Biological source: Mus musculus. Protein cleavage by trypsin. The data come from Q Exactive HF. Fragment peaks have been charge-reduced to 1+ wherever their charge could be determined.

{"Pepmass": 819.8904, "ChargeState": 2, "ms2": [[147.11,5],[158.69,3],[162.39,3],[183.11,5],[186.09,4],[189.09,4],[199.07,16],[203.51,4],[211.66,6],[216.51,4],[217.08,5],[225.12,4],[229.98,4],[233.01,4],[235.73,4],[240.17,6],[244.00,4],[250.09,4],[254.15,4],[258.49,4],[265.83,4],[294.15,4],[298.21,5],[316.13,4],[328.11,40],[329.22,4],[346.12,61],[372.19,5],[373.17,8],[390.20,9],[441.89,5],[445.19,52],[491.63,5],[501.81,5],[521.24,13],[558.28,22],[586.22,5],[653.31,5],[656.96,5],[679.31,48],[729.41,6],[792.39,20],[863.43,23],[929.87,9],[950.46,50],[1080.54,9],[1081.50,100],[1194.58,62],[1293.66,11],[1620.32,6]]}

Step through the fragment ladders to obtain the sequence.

The precursor sits at m/z 819.8904 with charge 2+, so the neutral mass is 1637.766 Da.

y ions, from the C-terminus, starting at water plus a proton (19.018):
y1 147.11: +128.09 = K
y3 390.20: +243.09 = perhaps D + Q, or E + N, or G + W (order unknown)
y4 521.24: +131.04 = M
y6 679.31: +158.07 = perhaps A + S, or G + T (order unknown)
y7 792.39: +113.08 = L/I
y8 863.43: +71.04 = A
y9 950.46: +87.03 = S
y10 1081.50: +131.04 = M
y11 1194.58: +113.08 = L/I
y12 1293.66: +99.08 = V
What is left from the last y ion to MH+: 345.11 = an open gap

We read the b series from the N-terminus, starting from a proton (1.007):
b2 217.08: +216.07 = perhaps D + T, or E + S (order unknown)
b3 346.12: +129.04 = E
b4 445.19: +99.07 = V
b5 558.28: +113.09 = L/I

These singly charged ions give only part of the sequence: [216.07 Da]EVLMSAL[158.07 Da]M[243.09 Da]K. Each L may be isoleucine.

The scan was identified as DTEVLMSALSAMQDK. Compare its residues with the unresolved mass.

- DT: calculated 216.075, observed 216.07
- SA: calculated 158.069, observed 158.07
- QD: calculated 243.086, observed 243.09
The whole peptide comes to 1637.764 Da, against 1637.766 measured.

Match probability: 0.99
Fragment matches:
| m/z | ion |
|---|---|
| 147.11 | y1 |
| 189.09 | a2 |
| 199.07 | b2-H2O |
| 217.08 | b2 |
| 328.11 | b3-H2O |
| 346.12 | b3 |
| 372.19 | y3-H2O |
| 373.17 | y3-NH3 |
| 390.20 | y3 |
| 445.19 | b4 |
| 521.24 | y4 |
| 558.28 | b5 |
| 679.31 | y6 |
| 792.39 | y7 |
| 863.43 | y8 |
| 950.46 | y9 |
| 1081.50 | y10 |
| 1194.58 | y11 |
| 1293.66 | y12 |